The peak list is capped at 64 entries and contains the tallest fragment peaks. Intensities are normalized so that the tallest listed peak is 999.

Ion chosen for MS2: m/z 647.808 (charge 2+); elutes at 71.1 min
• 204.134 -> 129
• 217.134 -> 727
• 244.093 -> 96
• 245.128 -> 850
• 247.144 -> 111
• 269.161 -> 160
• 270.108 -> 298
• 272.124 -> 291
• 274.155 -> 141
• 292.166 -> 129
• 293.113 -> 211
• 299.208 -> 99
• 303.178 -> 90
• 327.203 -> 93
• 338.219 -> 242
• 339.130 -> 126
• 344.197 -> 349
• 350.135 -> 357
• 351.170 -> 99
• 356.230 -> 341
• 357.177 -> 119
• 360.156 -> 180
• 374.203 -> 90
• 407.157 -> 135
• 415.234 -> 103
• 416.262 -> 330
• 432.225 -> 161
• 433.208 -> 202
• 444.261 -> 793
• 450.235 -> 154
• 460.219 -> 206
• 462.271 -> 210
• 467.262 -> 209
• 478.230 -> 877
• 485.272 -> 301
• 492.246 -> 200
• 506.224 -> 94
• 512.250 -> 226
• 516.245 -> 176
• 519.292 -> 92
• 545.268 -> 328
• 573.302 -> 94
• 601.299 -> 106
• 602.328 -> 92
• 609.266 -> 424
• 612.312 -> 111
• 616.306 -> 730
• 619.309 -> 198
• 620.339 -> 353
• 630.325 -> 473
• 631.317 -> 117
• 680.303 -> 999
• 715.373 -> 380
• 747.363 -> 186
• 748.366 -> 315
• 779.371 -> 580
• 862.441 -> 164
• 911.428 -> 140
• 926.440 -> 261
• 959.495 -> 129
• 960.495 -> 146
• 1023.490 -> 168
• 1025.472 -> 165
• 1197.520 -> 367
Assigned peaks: 204.13: y_2 +GK; 351.17: y_3 +M(+15.99); 609.27: y_6 +GNS; 680.30: y_7 +A; 779.37: y_8 +V; 926.44: y_9 +F; 1023.49: y_10 +P; 512.25: y_10++; 272.12: b_3 +VGD; 516.25: b_5 +PF; 374.20: y_4-CH4SO; 545.27: y_6-CH4SO; 616.31: y_7-CH4SO; 715.37: y_8-CH4SO; 862.44: y_9-CH4SO; 959.50: y_10-CH4SO; 960.50: y_10-CH4SO isotope
Call: VGDPFVAGNSM(+15.99)GK
ID confidence: high
Other candidates: none
Mods: oxidation on M11 | Intensity explained: 32% | Backbone bonds with an ion: 7 of 12 | Source protein: Translation initiation factor IF-2 (infB, Q8KFT1) | Residues: 618-630 | Protein's organism: Chlorobaculum tepidum | Measured neutral mass: 1293.601 Da | Order not fixed by the main ion series: V1-D3, G8-S10, G12-K13

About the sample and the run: Sample from Chlorobaculum tepidum TLS. Conditions of this sample: material: whole cell lysate; time: 20 hours post incubation. Proteolysis was carried out with trypsin. Fragmented by HCD.